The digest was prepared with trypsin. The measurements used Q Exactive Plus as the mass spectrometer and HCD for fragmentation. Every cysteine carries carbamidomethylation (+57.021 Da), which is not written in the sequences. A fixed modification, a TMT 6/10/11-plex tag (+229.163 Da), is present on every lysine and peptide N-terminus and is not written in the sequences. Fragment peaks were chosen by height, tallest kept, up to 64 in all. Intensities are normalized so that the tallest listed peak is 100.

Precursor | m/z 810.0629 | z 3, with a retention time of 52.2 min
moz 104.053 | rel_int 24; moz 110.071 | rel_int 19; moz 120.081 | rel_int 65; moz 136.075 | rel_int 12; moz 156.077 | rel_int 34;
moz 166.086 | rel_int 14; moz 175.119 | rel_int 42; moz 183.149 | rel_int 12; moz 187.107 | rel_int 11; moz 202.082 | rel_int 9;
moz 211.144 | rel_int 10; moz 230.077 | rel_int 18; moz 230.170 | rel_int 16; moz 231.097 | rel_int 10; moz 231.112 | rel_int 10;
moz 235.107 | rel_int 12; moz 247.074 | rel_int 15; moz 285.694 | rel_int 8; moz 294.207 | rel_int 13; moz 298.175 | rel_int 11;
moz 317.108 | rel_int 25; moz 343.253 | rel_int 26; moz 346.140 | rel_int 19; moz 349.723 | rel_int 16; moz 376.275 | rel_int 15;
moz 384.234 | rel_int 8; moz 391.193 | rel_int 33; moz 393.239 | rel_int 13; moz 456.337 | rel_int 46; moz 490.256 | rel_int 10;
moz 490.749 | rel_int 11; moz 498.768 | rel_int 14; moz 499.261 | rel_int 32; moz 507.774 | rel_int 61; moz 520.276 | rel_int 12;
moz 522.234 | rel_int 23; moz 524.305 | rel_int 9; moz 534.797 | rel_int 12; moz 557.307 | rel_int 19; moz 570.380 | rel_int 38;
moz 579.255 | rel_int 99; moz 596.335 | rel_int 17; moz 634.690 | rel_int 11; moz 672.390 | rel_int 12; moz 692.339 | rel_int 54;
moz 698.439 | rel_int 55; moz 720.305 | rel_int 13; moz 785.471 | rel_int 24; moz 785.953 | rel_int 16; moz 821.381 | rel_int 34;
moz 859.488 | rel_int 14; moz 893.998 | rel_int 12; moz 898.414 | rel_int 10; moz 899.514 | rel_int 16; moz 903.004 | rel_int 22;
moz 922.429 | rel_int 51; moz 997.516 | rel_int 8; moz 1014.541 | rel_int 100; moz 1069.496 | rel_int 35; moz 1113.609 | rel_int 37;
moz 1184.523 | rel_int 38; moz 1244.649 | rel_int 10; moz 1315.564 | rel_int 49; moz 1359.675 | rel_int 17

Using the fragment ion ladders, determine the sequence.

From precursor m/z 810.0629 and charge 3+, the neutral mass comes to 2427.167 Da.

We read the y series from the C-terminus, starting from water plus a proton (19.018):
y1 175.119: +156.101 = R
y3 391.193: +216.074 = a gap that may be D + T, or E + S (this step gives no order)
y4 522.234: +131.041 = M
y5 579.255: +57.021 = G
y6 692.339: +113.084 = L/I
y7 821.381: +129.042 = E
y8 922.429: +101.048 = T
y9 1069.496: +147.067 = F
y10 1184.523: +115.027 = D
y11 1315.564: +131.041 = M
Spacing between the final y ion and MH+: 1112.61 = an unread stretch

From the N-terminus, the b series, with one proton (1.007) as its origin:
b1 343.253: +342.246 = L/I with the terminal +229.16
b2 456.337: +113.084 = L/I
b3 570.380: +114.043 = N
b4 698.439: +128.059 = Q
b5 785.471: +87.032 = S
b6 899.514: +114.043 = N
b7 1014.541: +115.027 = D
b8 1113.609: +99.068 = V
b9 1244.649: +131.040 = M
b10 1359.675: +115.026 = D

Together the steps give LLNQSNDVMDFTELGM<216.074>R, with each open stretch written as its mass. Each L may be isoleucine.

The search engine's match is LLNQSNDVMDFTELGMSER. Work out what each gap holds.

216.074: SE, 216.075 by calculation
Calculated mass 2427.161 Da; observed 2427.167 Da.

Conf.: 0.99
Annotated peaks: imm(M) (104.05); imm(F) (120.08); y1 (175.12); internal SN (202.08); internal ND (230.08); tag ion (230.17); internal TE (231.10); internal MD (247.07); internal SND (317.11); b1 (343.25); internal DVM (346.14); y3 (391.19); b2 (456.34); y4 (522.23); b3 (570.38); y5 (579.26); y6 (692.34); b4 (698.44); b5 (785.47); y7 (821.38); b6 (899.51); y8 (922.43); b7-NH3 (997.52); b7 (1014.54); y9 (1069.50); b8 (1113.61); y10 (1184.52); b9 (1244.65); y11 (1315.56); b10 (1359.68)